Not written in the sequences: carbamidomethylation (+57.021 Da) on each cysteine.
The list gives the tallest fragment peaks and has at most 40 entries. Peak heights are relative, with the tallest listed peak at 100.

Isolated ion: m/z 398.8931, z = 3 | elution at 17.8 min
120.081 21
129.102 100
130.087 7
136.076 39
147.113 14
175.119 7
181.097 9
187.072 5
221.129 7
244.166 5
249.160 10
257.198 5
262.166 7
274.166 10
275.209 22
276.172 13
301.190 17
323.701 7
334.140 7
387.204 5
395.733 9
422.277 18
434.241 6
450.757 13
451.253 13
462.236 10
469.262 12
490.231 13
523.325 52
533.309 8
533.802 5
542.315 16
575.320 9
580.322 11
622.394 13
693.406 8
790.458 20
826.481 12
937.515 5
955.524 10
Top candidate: LYQPLYNKR
Est. probability: 98%
PTMs: none; Error: +1.5 ppm; Bond coverage: 4 of 8; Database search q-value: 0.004; Order taken from the database: L1-Q3, Y6-K8
Ion assignments:
mz,ion
175.12,y1
580.32,y4
693.41,y5
790.46,y6
395.73,y6++
451.25,y7-NH3++
387.20,b3-H2O
249.16,a2
136.08,Y immonium
Probably mixed in: IKEGFVTFKK [z=3] - y1 147.11, y2 275.21, y3 422.28, y4 523.33, b5 575.32, y5 622.39, y7 826.48, y8 955.52

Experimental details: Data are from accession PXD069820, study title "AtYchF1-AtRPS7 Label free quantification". Source species: Arabidopsis thaliana. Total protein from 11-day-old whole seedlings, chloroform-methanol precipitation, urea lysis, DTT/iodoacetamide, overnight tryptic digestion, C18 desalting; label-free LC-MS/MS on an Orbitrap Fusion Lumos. Sample details: material: whole seedlings; time: 11 days old. For digestion, trypsin was used. Fragment spectra were generated by HCD and measured on Orbitrap Fusion Lumos.